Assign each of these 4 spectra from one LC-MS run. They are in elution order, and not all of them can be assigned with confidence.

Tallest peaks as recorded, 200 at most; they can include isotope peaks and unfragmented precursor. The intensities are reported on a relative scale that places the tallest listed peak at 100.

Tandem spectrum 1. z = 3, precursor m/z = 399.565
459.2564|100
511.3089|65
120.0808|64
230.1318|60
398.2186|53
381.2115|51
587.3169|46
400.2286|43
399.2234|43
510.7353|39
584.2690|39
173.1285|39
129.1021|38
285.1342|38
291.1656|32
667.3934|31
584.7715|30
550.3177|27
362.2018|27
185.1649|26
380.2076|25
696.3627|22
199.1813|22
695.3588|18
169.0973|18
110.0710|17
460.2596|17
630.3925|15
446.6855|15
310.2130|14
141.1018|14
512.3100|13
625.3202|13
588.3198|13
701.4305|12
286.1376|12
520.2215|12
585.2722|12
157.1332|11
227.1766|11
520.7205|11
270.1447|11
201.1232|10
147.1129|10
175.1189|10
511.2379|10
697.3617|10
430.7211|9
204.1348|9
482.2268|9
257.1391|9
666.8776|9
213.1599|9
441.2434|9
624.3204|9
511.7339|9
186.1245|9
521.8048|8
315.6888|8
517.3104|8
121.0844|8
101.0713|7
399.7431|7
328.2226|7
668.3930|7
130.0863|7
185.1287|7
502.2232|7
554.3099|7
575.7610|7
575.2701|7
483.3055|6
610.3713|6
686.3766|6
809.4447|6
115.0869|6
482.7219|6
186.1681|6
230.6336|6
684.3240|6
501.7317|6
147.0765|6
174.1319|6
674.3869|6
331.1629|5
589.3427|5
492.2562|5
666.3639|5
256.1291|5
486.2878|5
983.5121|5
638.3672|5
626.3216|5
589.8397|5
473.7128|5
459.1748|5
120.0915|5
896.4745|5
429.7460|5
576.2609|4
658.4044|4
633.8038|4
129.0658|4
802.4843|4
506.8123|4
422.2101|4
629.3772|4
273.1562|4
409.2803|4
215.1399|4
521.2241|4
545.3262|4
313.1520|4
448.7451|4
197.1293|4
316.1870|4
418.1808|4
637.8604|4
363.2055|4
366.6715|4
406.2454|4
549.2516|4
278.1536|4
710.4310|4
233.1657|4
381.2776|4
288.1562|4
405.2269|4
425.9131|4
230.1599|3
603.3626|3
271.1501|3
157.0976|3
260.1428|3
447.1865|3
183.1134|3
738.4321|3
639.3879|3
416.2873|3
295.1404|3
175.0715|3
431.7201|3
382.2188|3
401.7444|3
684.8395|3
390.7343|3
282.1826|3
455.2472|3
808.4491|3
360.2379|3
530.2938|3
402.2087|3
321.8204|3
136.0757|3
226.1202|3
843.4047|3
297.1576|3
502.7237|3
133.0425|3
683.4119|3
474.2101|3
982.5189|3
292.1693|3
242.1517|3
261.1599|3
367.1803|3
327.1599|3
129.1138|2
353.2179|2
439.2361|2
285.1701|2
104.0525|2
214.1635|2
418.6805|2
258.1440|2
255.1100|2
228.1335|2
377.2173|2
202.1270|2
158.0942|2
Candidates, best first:
- HFILVGAPASGK | almost certain, 99%
From protein: Adenylate kinase (adk, B2UQN1) | Taxon: Akkermansia muciniphila
Fragment matches: 459.2564: y5, 511.3089: b4, 120.0808: F immonium, 230.1318: y5(2+), 587.3169: y7, 129.1021: y1-H2O, 285.1342: b2, 291.1656: y3, 667.3934: b6, 362.2018: y4, 185.1649: internal LV-CO, 380.2076: b3-H2O, 199.1813: internal IL-CO, 169.0973: internal AP, 110.0710: H immonium, 460.2596: y5 iso1, 141.1018: internal AP-CO, 512.3100: b4 iso1, 588.3198: y7 iso1, 286.1376: b2 iso1, 227.1766: internal IL, 147.1129: y1, 204.1348: y2, 257.1391: a2, 213.1599: internal LV, 441.2434: y5-H2O, 186.1245: y2-H2O, 521.8048: y11-NH3(2+), 121.0844: F immonium iso1, 101.0713: internal GA-CO, 668.3930: b6 iso1, 130.0863: y1-NH3, 483.3055: a4, 610.3713: b5, 686.3766: y8, 186.1681: internal LV-CO iso1, 230.6336: y5(2+) iso1, 256.1291: internal PAS, 129.0658: internal GA, 273.1562: y3-H2O, 313.1520: internal PASG, 363.2055: y4 iso1, 710.4310: a7, 233.1657: internal FI-CO, 157.0976: internal VG, 738.4321: b7, 530.2938: y6, 226.1202: internal GAP, 297.1576: internal GAPA, 292.1693: y3 iso1, 261.1599: internal FI, 214.1635: internal LV iso1, 258.1440: a2 iso1, 228.1335: internal VGA

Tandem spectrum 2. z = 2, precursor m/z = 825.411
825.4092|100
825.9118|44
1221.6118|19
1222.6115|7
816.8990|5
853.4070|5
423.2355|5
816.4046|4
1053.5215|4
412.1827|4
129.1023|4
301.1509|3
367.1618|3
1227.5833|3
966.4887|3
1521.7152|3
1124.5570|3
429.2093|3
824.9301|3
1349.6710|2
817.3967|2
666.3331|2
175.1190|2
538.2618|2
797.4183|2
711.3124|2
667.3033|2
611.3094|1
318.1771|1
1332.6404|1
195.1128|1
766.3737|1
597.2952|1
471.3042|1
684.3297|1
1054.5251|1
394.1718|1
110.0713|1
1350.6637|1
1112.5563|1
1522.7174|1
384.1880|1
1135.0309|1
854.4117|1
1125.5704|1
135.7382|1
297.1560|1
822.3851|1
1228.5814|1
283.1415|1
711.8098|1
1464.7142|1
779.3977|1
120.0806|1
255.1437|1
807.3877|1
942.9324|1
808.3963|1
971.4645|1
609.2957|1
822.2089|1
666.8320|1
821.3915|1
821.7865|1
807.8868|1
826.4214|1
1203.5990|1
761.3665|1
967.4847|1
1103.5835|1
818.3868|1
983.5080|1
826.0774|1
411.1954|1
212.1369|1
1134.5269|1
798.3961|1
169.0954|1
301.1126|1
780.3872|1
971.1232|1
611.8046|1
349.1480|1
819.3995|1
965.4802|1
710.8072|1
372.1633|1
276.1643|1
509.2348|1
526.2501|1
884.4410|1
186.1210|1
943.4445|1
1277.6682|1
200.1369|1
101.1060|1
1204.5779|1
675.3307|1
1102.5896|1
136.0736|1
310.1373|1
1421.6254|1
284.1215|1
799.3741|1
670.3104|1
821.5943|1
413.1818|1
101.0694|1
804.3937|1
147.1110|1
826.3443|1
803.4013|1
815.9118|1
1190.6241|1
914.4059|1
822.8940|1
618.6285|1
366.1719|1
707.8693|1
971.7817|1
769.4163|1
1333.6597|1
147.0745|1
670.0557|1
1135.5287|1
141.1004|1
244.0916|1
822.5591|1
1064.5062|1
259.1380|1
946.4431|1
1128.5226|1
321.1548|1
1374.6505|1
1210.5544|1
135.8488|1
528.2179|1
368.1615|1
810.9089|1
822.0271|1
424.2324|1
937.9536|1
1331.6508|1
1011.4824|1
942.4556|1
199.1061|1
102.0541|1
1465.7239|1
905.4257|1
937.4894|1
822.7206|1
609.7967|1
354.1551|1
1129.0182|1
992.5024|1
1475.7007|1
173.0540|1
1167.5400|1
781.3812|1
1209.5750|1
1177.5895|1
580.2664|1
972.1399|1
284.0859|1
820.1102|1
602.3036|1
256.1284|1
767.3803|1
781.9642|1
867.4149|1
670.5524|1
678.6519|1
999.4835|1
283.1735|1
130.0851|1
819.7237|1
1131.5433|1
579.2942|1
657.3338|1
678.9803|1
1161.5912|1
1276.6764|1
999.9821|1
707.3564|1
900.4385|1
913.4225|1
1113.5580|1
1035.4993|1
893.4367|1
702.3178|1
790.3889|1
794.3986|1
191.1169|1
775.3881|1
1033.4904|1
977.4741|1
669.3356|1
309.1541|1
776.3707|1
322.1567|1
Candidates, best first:
- KGDQPASLSVEDFTR | almost certain, 99%
From protein: Glycosyl hydrolase (Amuc_1120, B2UR61) | Taxon: Akkermansia muciniphila
Fragment matches: 825.4092: precursor(2+), 825.9118: precursor(2+) iso1, 1221.6118: y11, 1222.6115: y11 iso1, 816.8990: precursor-NH3(2+), 853.4070: y7, 423.2355: y3, 816.4046: precursor-H2O(2+), 1053.5215: y9, 412.1827: b4-NH3, 301.1509: b3, 1227.5833: b12, 966.4887: y8, 1521.7152: y14, 1124.5570: y10, 429.2093: b4, 1349.6710: y12, 817.3967: precursor-NH3(2+) iso1, 175.1190: y1, 538.2618: y4, 797.4183: b8, 667.3033: y5, 611.3094: y11(2+), 1332.6404: y12-NH3, 766.3737: y6, 597.2952: b6, 684.3297: b7, 1054.5251: y9 iso1, 1350.6637: y12 iso1, 1112.5563: b11, 1522.7174: y14 iso1, 384.1880: internal QPAS, 854.4117: y7 iso1, 297.1560: internal QPA, 1228.5814: b12 iso1, 283.1415: b3-H2O, 779.3977: b8-H2O, 120.0806: F immonium, 1203.5990: y11-H2O, 761.3665: y14(2+), 967.4847: y8 iso1, 983.5080: b10, 411.1954: b4-H2O, 169.0954: b2-NH3, 301.1126: internal GDQ, 780.3872: b8-NH3, 276.1643: y2, 509.2348: b5-NH3, 884.4410: b9, 186.1210: b2, 101.1060: a1, 1204.5779: y11-NH3, 675.3307: y12(2+), 284.1215: b3-NH3, 413.1818: b4-NH3 iso1, 101.0694: Q immonium, 769.4163: a8, 244.0916: internal DQ, 259.1380: y2-NH3, 1374.6505: b13, 1210.5544: b12-NH3, 1331.6508: y12-H2O, 102.0541: E immonium, 1475.7007: b14, 173.0540: internal GD, 1209.5750: b12-H2O, 580.2664: b6-NH3, 602.3036: y11-H2O(2+), 256.1284: internal PAS, 767.3803: y6 iso1, 867.4149: b9-NH3, 579.2942: b6-H2O, 1113.5580: b11 iso1

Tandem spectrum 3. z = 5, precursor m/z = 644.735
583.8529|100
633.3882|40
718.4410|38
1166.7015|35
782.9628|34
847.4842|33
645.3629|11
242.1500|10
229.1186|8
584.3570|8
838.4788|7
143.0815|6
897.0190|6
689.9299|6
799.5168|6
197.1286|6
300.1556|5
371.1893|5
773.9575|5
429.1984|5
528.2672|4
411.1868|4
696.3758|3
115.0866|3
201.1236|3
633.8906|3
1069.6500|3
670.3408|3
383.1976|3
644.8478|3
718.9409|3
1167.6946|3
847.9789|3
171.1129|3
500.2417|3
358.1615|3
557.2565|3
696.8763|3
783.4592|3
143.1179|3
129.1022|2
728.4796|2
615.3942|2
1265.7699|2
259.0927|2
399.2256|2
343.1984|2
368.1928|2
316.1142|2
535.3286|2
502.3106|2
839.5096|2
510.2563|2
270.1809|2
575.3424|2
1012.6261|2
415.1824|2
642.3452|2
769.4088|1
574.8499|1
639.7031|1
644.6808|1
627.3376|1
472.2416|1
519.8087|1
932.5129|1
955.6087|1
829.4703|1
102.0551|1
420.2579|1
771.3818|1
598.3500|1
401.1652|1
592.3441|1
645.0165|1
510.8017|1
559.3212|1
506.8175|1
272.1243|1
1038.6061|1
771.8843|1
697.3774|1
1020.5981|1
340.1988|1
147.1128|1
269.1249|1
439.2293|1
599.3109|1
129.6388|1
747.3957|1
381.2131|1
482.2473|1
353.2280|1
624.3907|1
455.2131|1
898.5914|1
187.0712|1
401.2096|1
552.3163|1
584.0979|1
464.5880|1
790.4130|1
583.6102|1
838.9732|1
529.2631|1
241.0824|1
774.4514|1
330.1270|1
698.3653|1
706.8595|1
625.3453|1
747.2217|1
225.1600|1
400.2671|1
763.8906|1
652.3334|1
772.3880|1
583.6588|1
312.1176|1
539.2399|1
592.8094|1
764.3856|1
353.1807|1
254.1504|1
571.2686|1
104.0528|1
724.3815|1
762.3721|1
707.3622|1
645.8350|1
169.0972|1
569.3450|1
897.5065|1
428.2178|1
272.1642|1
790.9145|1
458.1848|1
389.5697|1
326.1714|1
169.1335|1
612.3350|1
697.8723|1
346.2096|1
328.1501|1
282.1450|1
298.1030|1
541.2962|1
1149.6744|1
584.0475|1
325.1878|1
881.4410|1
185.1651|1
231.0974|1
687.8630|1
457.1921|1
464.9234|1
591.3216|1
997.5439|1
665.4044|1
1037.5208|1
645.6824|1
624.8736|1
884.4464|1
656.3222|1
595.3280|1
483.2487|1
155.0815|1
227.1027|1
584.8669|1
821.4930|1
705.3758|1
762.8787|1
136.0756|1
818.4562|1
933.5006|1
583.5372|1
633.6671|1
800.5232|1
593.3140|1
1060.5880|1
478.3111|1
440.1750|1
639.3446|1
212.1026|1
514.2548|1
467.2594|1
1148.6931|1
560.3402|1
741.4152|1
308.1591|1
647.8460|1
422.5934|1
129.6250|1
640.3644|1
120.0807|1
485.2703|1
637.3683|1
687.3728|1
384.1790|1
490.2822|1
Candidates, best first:
- ELKLEEGKADAPMEVSTPAYKNLNTAFPR | about even, 60%
Fragment matches: 696.3758: y12(2+), 696.8763: y12(2+) iso1, 932.5129: y8, 102.0551: a1, 771.3818: b14(2+), 771.8843: b14(2+) iso1, 697.3774: y12(2+) iso2, 401.2096: y7-NH3(2+), 464.5880: y12(3+), 790.4130: y14(2+), 706.8595: b13(2+), 772.3880: b14(2+) iso2, 592.8094: b11(2+), 353.1807: y6(2+), 104.0528: M immonium, 724.3815: b6-H2O, 762.3721: b14-H2O(2+), 707.3622: b13(2+) iso1, 790.9145: y14(2+) iso1, 612.3350: y10(2+), 687.8630: y12-NH3(2+), 464.9234: y12(3+) iso1, 591.3216: y5, 705.3758: y6, 762.8787: b14-H2O(2+) iso1, 136.0756: Y immonium, 818.4562: y7, 593.3140: b11(2+) iso1, 1060.5880: y9, 639.3446: y11-NH3(2+), 647.8460: y11(2+), 120.0807: F immonium, 687.3728: y12-H2O(2+), 490.2822: y4

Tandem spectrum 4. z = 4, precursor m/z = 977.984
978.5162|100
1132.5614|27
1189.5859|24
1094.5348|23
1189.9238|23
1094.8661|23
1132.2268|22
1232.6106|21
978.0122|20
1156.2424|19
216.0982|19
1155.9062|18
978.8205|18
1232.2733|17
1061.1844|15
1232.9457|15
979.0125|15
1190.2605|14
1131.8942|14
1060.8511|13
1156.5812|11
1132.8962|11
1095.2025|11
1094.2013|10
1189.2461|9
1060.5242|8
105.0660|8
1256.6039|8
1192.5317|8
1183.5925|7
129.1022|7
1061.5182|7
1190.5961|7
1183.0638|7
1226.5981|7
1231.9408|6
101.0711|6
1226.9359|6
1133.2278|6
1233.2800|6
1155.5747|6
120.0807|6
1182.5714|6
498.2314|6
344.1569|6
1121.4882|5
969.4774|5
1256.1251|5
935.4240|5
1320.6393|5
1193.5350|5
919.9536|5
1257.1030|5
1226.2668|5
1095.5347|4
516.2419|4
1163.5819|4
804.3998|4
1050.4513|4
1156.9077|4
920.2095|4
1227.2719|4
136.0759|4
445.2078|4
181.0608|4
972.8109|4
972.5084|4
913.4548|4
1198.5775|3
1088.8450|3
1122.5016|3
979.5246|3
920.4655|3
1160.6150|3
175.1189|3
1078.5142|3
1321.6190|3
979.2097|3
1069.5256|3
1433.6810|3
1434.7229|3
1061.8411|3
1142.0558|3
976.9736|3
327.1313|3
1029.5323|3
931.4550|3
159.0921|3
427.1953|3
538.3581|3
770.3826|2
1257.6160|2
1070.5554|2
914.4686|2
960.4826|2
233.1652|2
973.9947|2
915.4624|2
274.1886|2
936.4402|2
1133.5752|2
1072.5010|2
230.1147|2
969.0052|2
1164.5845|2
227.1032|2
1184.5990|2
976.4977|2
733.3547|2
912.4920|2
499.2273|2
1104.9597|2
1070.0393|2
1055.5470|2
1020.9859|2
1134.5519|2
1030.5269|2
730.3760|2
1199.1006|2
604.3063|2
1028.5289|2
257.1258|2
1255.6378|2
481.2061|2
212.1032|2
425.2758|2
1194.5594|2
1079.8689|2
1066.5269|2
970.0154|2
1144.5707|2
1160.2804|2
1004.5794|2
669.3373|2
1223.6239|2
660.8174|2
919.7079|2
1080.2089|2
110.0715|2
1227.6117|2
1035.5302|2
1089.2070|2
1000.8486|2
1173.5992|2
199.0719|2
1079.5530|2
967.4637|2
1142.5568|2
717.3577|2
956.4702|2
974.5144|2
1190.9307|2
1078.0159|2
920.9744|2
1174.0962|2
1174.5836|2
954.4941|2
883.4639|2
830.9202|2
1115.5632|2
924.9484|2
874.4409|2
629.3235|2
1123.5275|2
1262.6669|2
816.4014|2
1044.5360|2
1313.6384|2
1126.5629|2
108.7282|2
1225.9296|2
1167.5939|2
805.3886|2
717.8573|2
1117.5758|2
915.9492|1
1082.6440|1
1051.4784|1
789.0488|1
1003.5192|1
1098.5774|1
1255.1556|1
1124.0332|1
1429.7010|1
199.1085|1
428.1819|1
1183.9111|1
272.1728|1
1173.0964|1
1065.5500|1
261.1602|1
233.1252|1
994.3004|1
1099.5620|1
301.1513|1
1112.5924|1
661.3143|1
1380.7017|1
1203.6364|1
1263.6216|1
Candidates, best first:
- SQQTAITPTRAQDFPEWYQQVIKAADMAENSEVR | almost certain, 99%
From protein: Proline--tRNA ligase (proS, B2UL92) | Taxon: Akkermansia muciniphila
Fragment matches: 1132.5614: y29(3+) iso2, 1189.5859: y31(3+) iso1, 1094.5348: y28(3+) iso1, 1189.9238: y31(3+) iso2, 1094.8661: y28(3+) iso2, 1132.2268: y29(3+) iso1, 1232.6106: y32(3+) iso2, 1156.2424: y30(3+) iso2, 216.0982: b2, 1155.9062: y30(3+) iso1, 1232.2733: y32(3+) iso1, 1061.1844: y27(3+) iso2, 1232.9457: y32(3+) iso3, 1190.2605: y31(3+) iso3, 1131.8942: y29(3+), 1060.8511: y27(3+) iso1, 1156.5812: y30(3+) iso3, 1132.8962: y29(3+) iso3, 1095.2025: y28(3+) iso3, 1094.2013: y28(3+), 1189.2461: y31(3+), 1060.5242: y27(3+), 1192.5317: y11, 1061.5182: y27(3+) iso3, 1183.0638: y20(2+) iso1, 1231.9408: y32(3+), 101.0711: Q immonium, 1155.5747: y30(3+), 120.0807: F immonium, 1182.5714: y20(2+), 498.2314: b5-H2O, 344.1569: b3, 1121.4882: y10, 1256.1251: y21(2+), 935.4240: y8, 1320.6393: y12, 1193.5350: y11 iso1, 516.2419: b5, 804.3998: y7, 1050.4513: y9, 136.0759: Y immonium, 445.2078: b4, 175.1189: y1, 1069.5256: y18(2+), 327.1313: b3-NH3, 159.0921: W immonium, 427.1953: b4-H2O, 274.1886: y2, 230.1147: internal QT, 227.1032: internal PE, 733.3547: y6, 730.3760: b7, 604.3063: y5, 257.1258: internal QQ, 212.1032: internal QT-H2O, 669.3373: internal PTRAQD, 660.8174: y12(2+), 199.0719: b2-NH3, 967.4637: y17-H2O(2+), 717.3577: y13(2+), 830.9202: y15(2+), 629.3235: b6, 1313.6384: y22(2+), 717.8573: y13(2+) iso1, 199.1085: internal TP, 428.1819: b4-NH3, 301.1513: internal QTA, 661.3143: y12(2+) iso1, 1380.7017: b13-H2O

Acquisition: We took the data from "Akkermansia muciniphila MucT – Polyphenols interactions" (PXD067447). Origin (species): Akkermansia muciniphila ATCC BAA-835. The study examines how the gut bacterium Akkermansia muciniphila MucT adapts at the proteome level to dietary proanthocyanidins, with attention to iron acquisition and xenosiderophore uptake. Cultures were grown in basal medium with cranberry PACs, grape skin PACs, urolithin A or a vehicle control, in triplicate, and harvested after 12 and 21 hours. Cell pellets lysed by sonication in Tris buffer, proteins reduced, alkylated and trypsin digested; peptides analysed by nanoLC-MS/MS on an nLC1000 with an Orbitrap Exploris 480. Recorded for this sample: strain: MucT (ATCC BAA-835); material: cells; medium: basal medium; treatment: vehicle control; time: 21 h. The peptides come from proteins digested with trypsin. Precursors were fragmented using HCD; instrument: Orbitrap Exploris 480.